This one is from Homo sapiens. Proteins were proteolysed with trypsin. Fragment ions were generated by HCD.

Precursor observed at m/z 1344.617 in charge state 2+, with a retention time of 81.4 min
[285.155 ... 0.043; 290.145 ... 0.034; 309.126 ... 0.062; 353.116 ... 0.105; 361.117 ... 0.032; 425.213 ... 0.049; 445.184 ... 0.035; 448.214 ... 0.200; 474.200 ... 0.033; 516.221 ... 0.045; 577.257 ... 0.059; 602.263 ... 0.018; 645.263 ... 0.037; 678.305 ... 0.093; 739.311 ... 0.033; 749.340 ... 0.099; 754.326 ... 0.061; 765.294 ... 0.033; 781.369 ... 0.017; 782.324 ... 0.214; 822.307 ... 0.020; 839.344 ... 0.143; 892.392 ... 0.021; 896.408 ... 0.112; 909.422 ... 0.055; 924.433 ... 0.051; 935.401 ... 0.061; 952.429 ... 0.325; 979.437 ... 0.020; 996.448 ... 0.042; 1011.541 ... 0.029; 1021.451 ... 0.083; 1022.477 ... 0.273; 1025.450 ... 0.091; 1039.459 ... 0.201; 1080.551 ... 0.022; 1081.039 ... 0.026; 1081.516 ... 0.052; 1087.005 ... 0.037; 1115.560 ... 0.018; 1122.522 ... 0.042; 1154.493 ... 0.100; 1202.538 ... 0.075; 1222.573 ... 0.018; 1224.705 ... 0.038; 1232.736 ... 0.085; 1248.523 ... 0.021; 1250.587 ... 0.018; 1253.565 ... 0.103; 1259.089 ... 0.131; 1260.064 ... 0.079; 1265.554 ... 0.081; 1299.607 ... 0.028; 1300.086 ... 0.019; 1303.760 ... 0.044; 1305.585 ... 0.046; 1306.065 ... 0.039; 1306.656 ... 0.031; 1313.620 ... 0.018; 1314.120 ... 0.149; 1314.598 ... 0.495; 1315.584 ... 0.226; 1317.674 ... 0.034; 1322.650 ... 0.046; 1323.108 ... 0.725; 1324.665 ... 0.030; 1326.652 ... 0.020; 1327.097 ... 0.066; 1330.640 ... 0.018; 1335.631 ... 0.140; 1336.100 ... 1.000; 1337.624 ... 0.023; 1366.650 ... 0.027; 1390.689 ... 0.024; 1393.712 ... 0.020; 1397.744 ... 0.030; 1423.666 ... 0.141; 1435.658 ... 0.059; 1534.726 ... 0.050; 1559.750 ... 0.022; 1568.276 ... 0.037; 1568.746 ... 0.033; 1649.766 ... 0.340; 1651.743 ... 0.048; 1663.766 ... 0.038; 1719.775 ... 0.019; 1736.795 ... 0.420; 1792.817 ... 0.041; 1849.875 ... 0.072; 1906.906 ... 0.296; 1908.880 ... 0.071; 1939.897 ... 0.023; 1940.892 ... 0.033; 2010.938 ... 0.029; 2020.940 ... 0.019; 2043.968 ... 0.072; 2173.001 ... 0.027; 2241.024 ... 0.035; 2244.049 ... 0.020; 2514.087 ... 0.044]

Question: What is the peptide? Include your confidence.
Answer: [+43.0058]-QLC[+57.0215]AEHGISPEGIVEEFATEGTDR 0.99

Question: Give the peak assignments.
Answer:
- 285.16: b(2)
- 290.15: y(2)
- 361.12: int C[+57.0215]AE
- 445.18: b(3)
- 448.21: y(4)
- 474.20: int LC[+57.0215]AE
- 516.22: b(4)
- 577.26: y(5)
- 645.26: b(5)
- 678.31: y(6)
- 749.34: y(7)
- 754.33: a(6)
- 765.29: b(6)-NH3
- 782.32: b(6)
- 839.34: b(7)
- 896.41: y(8)
- 924.43: a(8)
- 935.40: b(8)-NH3
- 952.43: b(8)
- 1021.45: b(9)-H2O
- 1022.48: y(19) 2+
- 1025.45: y(9)
- 1039.46: b(9)
- 1087.01: y(20) 2+
- 1122.52: y(21) 2+
- 1154.49: y(10)
- 1202.54: y(22) 2+
- 1248.52: b(11)-NH3
- 1253.57: y(11)
- 1259.09: y(23) 2+
- 1265.55: b(11)
- 1336.10: parent-NH3 2+
- 1366.65: y(12)
- 1423.67: y(13)
- 1435.66: b(13)
- 1534.73: b(14)
- 1649.77: y(15)
- 1663.77: b(15)
- 1719.78: y(16)-NH3
- 1736.80: y(16)
- 1792.82: b(16)
- 1849.88: y(17)
- 1906.91: y(18)
- 1939.90: b(17)
- 1940.89: b(17) M+1
- 2010.94: b(18)
- 2043.97: y(19)
- 2173.00: y(20)
- 2241.02: b(20)
- 2244.05: y(21)
- 2514.09: b(23)

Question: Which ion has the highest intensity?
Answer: m/z 1336.100 is parent-NH3 2+: the whole peptide after loss of ammonia.

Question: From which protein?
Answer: Tubulin gamma-2 chain (TUBG2, Q9NRH3), residues 24 to 47 (other genes whose proteins hold it: 1).